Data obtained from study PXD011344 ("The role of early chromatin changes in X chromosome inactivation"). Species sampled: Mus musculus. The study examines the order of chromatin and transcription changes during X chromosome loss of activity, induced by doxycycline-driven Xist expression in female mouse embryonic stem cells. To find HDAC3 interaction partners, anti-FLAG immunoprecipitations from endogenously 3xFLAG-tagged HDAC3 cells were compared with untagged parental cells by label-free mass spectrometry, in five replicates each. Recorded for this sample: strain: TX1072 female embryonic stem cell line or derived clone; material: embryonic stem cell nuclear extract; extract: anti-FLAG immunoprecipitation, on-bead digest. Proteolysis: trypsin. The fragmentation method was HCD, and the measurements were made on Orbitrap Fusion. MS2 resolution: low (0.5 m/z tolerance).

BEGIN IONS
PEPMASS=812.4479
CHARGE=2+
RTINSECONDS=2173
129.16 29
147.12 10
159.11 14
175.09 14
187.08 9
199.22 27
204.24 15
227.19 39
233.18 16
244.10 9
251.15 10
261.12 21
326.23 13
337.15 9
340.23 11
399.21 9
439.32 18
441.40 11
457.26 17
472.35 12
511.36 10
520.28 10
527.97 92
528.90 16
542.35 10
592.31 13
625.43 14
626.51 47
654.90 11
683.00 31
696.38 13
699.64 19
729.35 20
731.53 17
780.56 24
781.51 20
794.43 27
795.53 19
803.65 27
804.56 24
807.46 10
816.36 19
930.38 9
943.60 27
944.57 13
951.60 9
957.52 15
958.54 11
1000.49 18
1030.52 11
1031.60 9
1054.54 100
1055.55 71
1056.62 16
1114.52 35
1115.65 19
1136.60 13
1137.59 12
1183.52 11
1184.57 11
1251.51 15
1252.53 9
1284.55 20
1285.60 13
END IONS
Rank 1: ILLTEPPMNPTKNR, 99%
Mods: none
Theoretical neutral mass: 1622.8814 Da
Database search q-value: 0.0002
Measured neutral mass: 1622.881 Da
Fragment ions: y1 175.09; y6 729.35; y8 957.52; y9 1054.54; y9^2+ 527.97; y10 1183.52; y10^2+ 592.31; y11 1284.55; b2 227.19; b3 340.23; b4 441.40; y3-H2O 399.21; a2 199.22; a5 542.35; precursor-H2O^2+ 803.65; y8 M+1 958.54; y9 M+1 1055.55; y11 M+1 1285.60